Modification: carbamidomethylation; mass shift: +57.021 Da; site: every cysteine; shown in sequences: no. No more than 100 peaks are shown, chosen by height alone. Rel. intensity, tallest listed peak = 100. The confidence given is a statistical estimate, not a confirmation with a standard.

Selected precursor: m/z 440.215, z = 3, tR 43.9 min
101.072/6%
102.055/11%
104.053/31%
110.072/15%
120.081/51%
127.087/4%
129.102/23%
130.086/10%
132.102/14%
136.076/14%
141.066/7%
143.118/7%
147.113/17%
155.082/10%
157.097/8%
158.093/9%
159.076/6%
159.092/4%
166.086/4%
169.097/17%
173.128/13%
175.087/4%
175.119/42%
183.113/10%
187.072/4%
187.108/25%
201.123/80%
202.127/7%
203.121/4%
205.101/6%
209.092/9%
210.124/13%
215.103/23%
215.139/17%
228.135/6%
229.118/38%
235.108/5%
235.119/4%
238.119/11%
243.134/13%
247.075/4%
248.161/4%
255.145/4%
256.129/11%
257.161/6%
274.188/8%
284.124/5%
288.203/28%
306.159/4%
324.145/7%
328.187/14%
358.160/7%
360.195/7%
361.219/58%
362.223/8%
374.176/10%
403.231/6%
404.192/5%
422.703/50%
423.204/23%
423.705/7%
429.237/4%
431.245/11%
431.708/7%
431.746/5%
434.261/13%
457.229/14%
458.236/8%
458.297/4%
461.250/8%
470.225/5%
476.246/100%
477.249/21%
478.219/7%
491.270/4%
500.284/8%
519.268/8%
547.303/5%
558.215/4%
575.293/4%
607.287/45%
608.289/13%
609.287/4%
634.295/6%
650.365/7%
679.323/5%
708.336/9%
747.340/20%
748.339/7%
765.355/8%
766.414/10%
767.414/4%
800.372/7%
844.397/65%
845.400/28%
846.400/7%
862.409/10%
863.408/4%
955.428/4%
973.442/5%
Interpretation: VDLEPGTMDSVR - 0.99
Modifications: none
Formula: C54H91N15O21S
Calculated mass: 1317.6235 Da
Explained intensity: 67%
Observed mass: 1317.623 Da
Fragment matches:
Imm-E	102.055
Imm-M	104.053
internal PG-CO	127.087
internal GT-H2O	141.066
internal PG	155.082
y1-NH3+	158.093
internal GT	159.076
y1+	175.119
a2+	187.108
internal DL-CO	201.123
internal DL-CO iso1	202.127
b2+	215.103
internal LE-CO	215.139
internal DL	229.118
internal PGT-H2O	238.119
internal LE	243.134
internal MD	247.075
internal PGT	256.129
y2-NH3+	257.161
y2+	274.188
internal EPG	284.124
b3+	328.187
internal DLE	358.160
y3+	361.219
y3+ iso1	362.223
y7-H2O++	374.176
y8-H2O++	422.703
y8-H2O++ iso1	423.204
y8-H2O++ iso2	423.705
a4+	429.237
y8++	431.708
b4+	457.229
y4-H2O+	458.236
y4+	476.246
y4+ iso1	477.249
y5+	607.287
y5+ iso1	608.289
y5+ iso2	609.287
y6+	708.336
y7-H2O+	747.340
y7-H2O+ iso1	748.339
y7+	765.355
y8-H2O+	844.397
y8-H2O+ iso1	845.400
y8-H2O+ iso2	846.400
y8+	862.409
y8+ iso1	863.408
y9-H2O+	973.442

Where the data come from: The analysed material came from Homo sapiens. Experimental condition: material: kidney tissue; method: LC-MS/MS, Q Exactive HF. How were the ions fragmented? By HCD.